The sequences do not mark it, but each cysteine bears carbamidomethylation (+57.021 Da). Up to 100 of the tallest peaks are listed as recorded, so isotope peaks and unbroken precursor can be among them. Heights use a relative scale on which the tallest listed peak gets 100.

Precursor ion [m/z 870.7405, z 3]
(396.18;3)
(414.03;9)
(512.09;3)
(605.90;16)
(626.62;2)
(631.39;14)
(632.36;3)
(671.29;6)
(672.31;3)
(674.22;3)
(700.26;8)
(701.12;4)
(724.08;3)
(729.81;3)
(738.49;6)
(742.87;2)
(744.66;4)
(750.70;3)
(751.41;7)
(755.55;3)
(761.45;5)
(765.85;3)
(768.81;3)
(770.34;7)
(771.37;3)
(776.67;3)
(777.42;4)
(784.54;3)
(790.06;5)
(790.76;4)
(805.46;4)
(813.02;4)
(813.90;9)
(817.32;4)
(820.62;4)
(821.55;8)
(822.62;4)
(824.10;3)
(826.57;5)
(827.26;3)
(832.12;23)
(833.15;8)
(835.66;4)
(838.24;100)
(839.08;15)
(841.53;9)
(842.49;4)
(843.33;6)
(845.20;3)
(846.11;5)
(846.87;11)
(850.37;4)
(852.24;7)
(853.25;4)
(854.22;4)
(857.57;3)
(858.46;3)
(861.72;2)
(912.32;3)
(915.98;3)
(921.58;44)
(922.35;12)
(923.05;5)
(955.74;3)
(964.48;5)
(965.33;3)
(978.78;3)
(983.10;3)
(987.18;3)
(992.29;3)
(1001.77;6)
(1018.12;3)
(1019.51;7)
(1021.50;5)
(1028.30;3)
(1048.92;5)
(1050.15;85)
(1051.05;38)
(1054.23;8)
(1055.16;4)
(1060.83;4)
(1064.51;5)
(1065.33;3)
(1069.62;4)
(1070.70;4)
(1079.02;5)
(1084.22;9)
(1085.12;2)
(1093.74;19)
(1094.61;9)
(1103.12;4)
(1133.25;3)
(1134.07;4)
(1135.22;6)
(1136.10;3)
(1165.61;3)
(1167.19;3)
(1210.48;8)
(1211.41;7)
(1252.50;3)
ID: S[Phospho]GSLSPCPPGDTLPWNLPLHEQK
Chance of being right: 0.50
Other possibilities: SGS[Phospho]LSPCPPGDTLPWNLPLHEQK [0.25]; SGSLS[Phospho]PCPPGDTLPWNLPLHEQK [0.20]
Taxon: Mus musculus | Observed mass: 2609.200 Da
Marked peaks, taking the likeliest candidate: 751.41 y6; 631.39 y10^2; 921.58 y16^2; 1050.15 y18^2; 1093.74 y19^2; 512.09 b5; 414.03 b5-H3PO4; 671.29 b7-H3PO4; 838.24 precursor-H3PO4^3; 672.31 b7-H3PO4 13C

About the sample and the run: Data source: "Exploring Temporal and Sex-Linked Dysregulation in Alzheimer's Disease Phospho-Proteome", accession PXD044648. Sample: Mus musculus. Experimental condition: material: hippocampus; time: 9 months of age; extract: TiO2-enriched phosphopeptides. The digesting enzyme was trypsin. Fragmentation: CID; instrument: LTQ Orbitrap Elite. MS2 resolution: low (0.5 m/z tolerance).